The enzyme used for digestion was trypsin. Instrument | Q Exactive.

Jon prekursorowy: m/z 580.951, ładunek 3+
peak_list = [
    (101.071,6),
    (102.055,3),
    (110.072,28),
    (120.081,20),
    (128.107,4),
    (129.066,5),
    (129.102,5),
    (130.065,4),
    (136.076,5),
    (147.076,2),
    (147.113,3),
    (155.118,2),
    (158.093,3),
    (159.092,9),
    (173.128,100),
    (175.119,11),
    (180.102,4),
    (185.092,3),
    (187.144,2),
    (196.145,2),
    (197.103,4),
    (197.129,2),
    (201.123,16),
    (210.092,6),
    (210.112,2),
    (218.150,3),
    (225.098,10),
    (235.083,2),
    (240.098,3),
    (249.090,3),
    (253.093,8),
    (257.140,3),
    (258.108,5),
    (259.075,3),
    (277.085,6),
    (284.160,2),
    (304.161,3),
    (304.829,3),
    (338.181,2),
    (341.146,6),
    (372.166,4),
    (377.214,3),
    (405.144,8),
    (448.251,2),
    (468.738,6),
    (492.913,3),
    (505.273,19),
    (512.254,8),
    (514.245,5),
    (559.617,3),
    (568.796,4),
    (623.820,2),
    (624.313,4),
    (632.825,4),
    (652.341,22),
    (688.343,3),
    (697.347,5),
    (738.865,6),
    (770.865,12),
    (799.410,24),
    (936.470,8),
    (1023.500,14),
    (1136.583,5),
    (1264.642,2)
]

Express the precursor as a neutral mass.
1739.831 Da, the result of (m/z minus 1.00728) times 3.

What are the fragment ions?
[(101.071, "imm. Q"), (102.055, "imm. E"), (110.072, "imm. H"), (120.081, "imm. F"), (129.066, "int GA"), (158.093, "y1-NH3"), (173.128, "a2"), (175.119, "y1"), (197.103, "int SH-CO"), (201.123, "b2"), (225.098, "int SH"), (240.098, "int EQ-H2O"), (249.090, "int M(+15.99)E-CO"), (258.108, "int EQ"), (259.075, "int M(+15.99)E-H2O"), (277.085, "int M(+15.99)E"), (284.160, "b3-CH4SO"), (338.181, "int ISH"), (372.166, "int SHF"), (377.214, "y3"), (405.144, "int M(+15.99)EQ"), (448.251, "y4"), (468.738, "y8^2+"), (505.273, "y5"), (512.254, "y9^2+"), (514.245, "y13^3+"), (559.617, "prec-CH4SO^3+"), (568.796, "y10^2+"), (623.820, "y11-H2O^2+"), (624.313, "y11-NH3^2+"), (632.825, "y11^2+"), (652.341, "y6"), (688.343, "y12-H2O^2+"), (697.347, "y12^2+"), (738.865, "y13-CH4SO^2+"), (770.865, "y13^2+"), (799.410, "y7"), (936.470, "y8"), (1023.500, "y9"), (1136.583, "y10"), (1264.642, "y11")]

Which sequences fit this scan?
SLM(+15.99)EQISHFFGATTR
ID confidence: 99%
Competing matches: none found